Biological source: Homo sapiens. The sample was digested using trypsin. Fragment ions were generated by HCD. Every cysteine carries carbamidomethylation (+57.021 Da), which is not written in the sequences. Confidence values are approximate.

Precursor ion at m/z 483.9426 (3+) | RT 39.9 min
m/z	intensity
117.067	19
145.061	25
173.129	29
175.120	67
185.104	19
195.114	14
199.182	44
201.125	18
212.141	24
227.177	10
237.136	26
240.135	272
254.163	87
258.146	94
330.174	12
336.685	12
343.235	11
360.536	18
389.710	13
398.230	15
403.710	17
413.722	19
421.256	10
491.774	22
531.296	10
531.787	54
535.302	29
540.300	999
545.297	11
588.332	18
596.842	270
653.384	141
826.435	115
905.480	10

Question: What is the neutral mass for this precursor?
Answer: Take the m/z, subtract 1.00728, multiply what remains by 3, and you get 1448.806 Da.

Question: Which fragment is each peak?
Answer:
ion	m/z
y1	175.12
y3	421.26
y4	535.30
y5^2	336.69
y7	826.44
y7^2	413.72
y8^2	491.77
y9^2	540.30
y10^2	596.84
y10^3	398.23
y11^2	653.38
b2	145.06
b3	258.15
y9-NH3^2	531.79
y10-NH3^2	588.33
b3-H2O	240.14
a2	117.07
int(SL-CO)	173.13
int(LL-CO)	199.18
int(SL)	201.13
int(LL)	227.18
int(PR)	254.16
int(PRPGH)	545.30

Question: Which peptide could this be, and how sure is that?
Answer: GSLLPRPGHNFVR (near certain)